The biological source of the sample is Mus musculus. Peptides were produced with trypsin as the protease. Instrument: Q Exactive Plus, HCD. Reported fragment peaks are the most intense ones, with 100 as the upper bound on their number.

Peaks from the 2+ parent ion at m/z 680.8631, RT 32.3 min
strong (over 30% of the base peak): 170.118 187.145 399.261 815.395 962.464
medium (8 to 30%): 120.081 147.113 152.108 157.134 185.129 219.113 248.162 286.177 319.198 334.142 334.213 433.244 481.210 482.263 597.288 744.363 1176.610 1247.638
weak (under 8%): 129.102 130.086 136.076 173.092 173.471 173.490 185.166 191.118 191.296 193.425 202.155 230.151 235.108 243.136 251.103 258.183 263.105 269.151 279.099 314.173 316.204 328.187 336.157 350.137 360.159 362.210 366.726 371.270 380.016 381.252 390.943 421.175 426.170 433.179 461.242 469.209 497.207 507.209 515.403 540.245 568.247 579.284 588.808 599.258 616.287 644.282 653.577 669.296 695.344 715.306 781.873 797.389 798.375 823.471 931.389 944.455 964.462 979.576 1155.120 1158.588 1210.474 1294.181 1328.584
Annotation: [(962.46, "y8"), (815.40, "y7"), (399.26, "b3"), (482.26, "y4"), (334.21, "int. K(hib)F-28"), (157.13, "a2"), (248.16, "y2"), (319.20, "y3"), (744.36, "y6"), (433.24, "int. AK(hib)F"), (286.18, "int. AK(hib)"), (597.29, "y5"), (219.11, "int. FA"), (334.14, "int. AFD"), (185.13, "b2"), (120.08, "Imm-F"), (147.11, "y1"), (481.21, "int. FAFD"), (1176.61, "y9"), (1247.64, "y10"), (129.10, "y1-18"), (497.21, "int. AFDY"), (350.14, "int. DYA"), (136.08, "Imm-Y"), (230.15, "y2-18"), (426.17, "int. FDY"), (362.21, "int. K(hib)F"), (191.12, "int. FA-28"), (235.11, "int. YA"), (258.18, "int. AK(hib)-28"), (263.11, "int. FD"), (279.10, "int. DY"), (130.09, "y1-17"), (381.25, "b3-18"), (944.46, "y8-18"), (1158.59, "y9-18"), (251.10, "int. DY-28"), (588.81, "y9^2+"), (371.27, "a3"), (336.16, "int. YAT"), (798.38, "y7-17"), (173.09, "int. AT"), (797.39, "y7-18"), (579.28, "y5-18")]
Best hit: IAK(hib)FAFDYATK (90%)
Monoisotopic mass: 1359.7075 Da; Precursor error: +3.1 ppm; Explained intensity: 66%; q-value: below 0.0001; Protein's organism: Mus musculus; Neutral mass: 1359.712 Da; Order taken from the database: none